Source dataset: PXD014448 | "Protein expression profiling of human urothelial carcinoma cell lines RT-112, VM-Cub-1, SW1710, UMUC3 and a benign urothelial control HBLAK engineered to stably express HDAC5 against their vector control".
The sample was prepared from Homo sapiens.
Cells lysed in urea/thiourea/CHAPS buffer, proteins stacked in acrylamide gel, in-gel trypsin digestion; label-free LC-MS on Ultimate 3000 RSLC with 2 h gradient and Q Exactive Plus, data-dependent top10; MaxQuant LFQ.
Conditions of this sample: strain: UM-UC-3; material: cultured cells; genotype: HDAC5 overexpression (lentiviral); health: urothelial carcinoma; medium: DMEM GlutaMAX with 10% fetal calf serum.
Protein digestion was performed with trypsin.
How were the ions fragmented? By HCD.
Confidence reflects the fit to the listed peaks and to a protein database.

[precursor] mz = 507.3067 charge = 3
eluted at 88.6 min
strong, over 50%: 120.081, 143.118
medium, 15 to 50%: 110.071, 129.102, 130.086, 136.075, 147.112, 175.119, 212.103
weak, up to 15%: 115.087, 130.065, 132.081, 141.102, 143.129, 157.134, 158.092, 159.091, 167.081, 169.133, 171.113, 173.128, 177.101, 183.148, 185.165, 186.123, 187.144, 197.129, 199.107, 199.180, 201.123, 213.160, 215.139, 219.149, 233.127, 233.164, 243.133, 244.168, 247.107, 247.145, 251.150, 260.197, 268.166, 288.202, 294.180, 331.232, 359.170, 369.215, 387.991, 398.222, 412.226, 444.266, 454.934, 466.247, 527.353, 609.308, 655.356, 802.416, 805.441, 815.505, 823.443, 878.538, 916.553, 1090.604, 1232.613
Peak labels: immonium H = 110.07, immonium F = 120.08, y1-H2O = 129.10, y1-NH3 = 130.09, a1 = 143.12, y1 = 147.11, int PV-CO = 169.13, b1 = 171.11, int LT-CO = 187.14, int PV = 197.13, int TP = 199.11, int PN = 212.10, int LT = 215.14, int LH = 251.15, y2 = 260.20, b2 = 268.17, y3 = 331.23, int PNF = 359.17, int TPVA = 369.22, y5 = 527.35, y8 = 878.54, b9 = 1090.60
Proposed sequence: (+57.02)-IPNFLHLTPVAIK, probability 90%
PTMs: carbamidomethylation on the N-terminus
Error: +4.0 ppm
Cleavages seen: 8 of 12
Protein match: Small ribosomal subunit protein mS35 (MRPS35, P82673)
Location: 108-120
Species: Homo sapiens
Order not shown by the fragments: N3-L5, H6-T8